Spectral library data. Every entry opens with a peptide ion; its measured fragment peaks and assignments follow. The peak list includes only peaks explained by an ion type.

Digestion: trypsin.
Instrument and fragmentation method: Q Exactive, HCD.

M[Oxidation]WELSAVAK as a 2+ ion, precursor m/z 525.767
• 129.103[93] <y1-H2O>
• 130.087[60] <y1-NH3>
• 147.113[100] <y1>
• 159.092[27] <immonium W>
• 201.124[22] <y2-NH3>
• 218.151[41] <y2>
• 306.127[58] <a2>
• 334.123[30] <b2>
• 475.289[29] <y5>
• 493.769[61] <p-CH4SO^2>
• 588.373[45] <y6>
• 717.417[76] <y7>
Reliability: high

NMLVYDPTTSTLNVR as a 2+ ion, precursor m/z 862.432
• 104.053[3] <immonium M>
• 136.076[14] <immonium Y>
• 175.119[21] <y1>
• 185.166[9] <int LV-CO>
• 200.141[3] <int LN-CO>
• 213.161[8] <int LV>
• 218.096[22] <a2>
• 228.136[4] <int LN>
• 246.091[66] <b2>
• 331.181[14] <a3>
• 359.175[92] <b3>
• 458.244[16] <b4>
• 689.402[3] <y6>
• 790.443[4] <y7>
• 988.542[100] <y9>
• 1103.571[28] <y10>
• 1266.634[62] <y11>
• 1365.704[32] <y12>
Reliability: fairly high

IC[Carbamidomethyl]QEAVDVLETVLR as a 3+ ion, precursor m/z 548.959
• 101.071[4] <immonium Q>
• 102.056[5] <immonium E>
• 133.043[3] <immonium C(cam)>
• 175.119[23] <y1>
• 185.165[7] <int VL-CO>
• 187.108[11] <int VD-CO>
• 201.124[3] <int TV>
• 213.159[4] <int VL>
• 215.103[15] <int VD>
• 215.139[7] <int LE-CO>
• 243.134[9] <int LE>
• 258.108[6] <int QE>
• 271.177[7] <y2-NH3>
• 274.123[9] <b2>
• 286.140[3] <int AVD>
• 288.203[12] <y2>
• 289.097[10] <int C[Carbamidomethyl]Q>
• 329.146[8] <int QEA>
• 356.722[4] <y6-H2O^2>
• 387.271[12] <y3>
• 402.181[8] <b3>
• 418.140[9] <int C[Carbamidomethyl]QE>
• 488.320[57] <y4>
• 489.179[14] <int C[Carbamidomethyl]QEA>
• 531.223[16] <b4>
• 574.265[4] <a5>
• 584.250[2] <b5-H2O>
• 599.352[15] <y5-H2O>
• 602.261[25] <b5>
• 617.363[100] <y5>
• 701.331[12] <b6>
• 712.439[7] <y6-H2O>
• 730.447[61] <y6>
• 816.356[32] <b7>
• 829.516[11] <y7>
• 915.427[8] <b8>
• 926.527[2] <y8-H2O>
• 944.542[17] <y8>
• 1043.610[2] <y9>
Reliability: high